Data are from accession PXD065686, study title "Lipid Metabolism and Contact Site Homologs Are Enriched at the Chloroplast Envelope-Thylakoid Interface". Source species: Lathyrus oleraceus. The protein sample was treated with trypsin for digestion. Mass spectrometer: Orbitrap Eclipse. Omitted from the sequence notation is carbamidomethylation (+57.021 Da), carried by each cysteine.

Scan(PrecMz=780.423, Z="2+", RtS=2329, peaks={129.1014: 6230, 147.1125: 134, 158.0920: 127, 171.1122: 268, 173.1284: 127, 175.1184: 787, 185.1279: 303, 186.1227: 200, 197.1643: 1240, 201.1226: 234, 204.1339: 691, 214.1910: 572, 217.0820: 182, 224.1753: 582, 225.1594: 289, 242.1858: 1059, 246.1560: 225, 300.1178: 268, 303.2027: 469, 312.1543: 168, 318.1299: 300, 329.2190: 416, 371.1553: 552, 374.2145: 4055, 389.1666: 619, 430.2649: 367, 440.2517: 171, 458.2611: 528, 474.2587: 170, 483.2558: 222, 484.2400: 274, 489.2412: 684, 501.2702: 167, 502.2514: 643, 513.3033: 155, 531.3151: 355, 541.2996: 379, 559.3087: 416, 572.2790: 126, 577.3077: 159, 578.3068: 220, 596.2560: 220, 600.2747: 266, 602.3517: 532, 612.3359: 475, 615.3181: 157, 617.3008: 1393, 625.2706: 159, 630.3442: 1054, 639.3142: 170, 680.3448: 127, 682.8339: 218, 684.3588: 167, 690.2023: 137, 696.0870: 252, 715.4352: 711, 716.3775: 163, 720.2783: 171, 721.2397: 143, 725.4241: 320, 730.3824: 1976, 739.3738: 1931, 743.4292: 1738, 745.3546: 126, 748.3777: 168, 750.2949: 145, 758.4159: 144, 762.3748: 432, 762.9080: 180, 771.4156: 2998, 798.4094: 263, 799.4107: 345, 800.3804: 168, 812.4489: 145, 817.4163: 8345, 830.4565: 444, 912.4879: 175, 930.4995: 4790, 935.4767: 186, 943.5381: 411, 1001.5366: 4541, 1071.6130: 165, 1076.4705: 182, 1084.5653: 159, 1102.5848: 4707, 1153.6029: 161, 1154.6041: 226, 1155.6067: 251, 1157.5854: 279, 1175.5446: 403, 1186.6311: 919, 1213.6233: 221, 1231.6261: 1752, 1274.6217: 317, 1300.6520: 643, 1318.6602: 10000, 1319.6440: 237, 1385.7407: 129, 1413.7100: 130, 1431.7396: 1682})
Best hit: KISETAISLQDGAAR (firm)
Elemental formula: C65H114N20O24
Intensity explained: 77%
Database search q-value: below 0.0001
Protein match: K(+) efflux antiporter 2 (KIW84_045189, A0A9D4XHX9)
Residues: 153-167
Taxon: Pisum sativum
Interpreted peaks: 1318.6602 -> y13 | 817.4163 -> y8 | 930.4995 -> y9 | 1102.5848 -> y11 | 1001.5366 -> y10 | 374.2145 -> y4 | 771.4156 -> prec-18^2 | 730.3824 -> y7 | 1231.6261 -> y12 | 743.4292 -> b7 | 1431.7396 -> y14 | 617.3008 -> y6 | 242.1858 -> b2 | 630.3442 -> b6 | 1186.6311 -> b11 | 175.1184 -> y1 | 715.4352 -> a7 | 489.2412 -> y5 | 1300.6520 -> y13-18 | 389.1666 -> int. SETA | 224.1753 -> b2-18 | 214.1910 -> a2 | 602.3517 -> a6 | 458.2611 -> b4 | 612.3359 -> b6-18 | 830.4565 -> b8 | 329.2190 -> b3 | 559.3087 -> b5 | 943.5381 -> b9 | 541.2996 -> b5-18 | 430.2649 -> a4 | 531.3151 -> a5 | 799.4107 -> y8-18 | 725.4241 -> b7-18 | 185.1279 -> int. AI | 318.1299 -> int. SET | 225.1594 -> b2-17 | 300.1178 -> int. SET-18 | 600.2747 -> y6-17 | 201.1226 -> int. IS | 246.1560 -> y2 | 1213.6233 -> y12-18 | 217.0820 -> int. SE | 912.4879 -> y9-18 | 440.2517 -> b4-18 | 684.3588 -> b14-18^2 | 501.2702 -> y10^2 | 1071.6130 -> b10 | 716.3775 -> y14^2 | 1084.5653 -> y11-18 | 812.4489 -> b8-18 | 158.0920 -> y1-17 | 173.1284 -> int. IS-28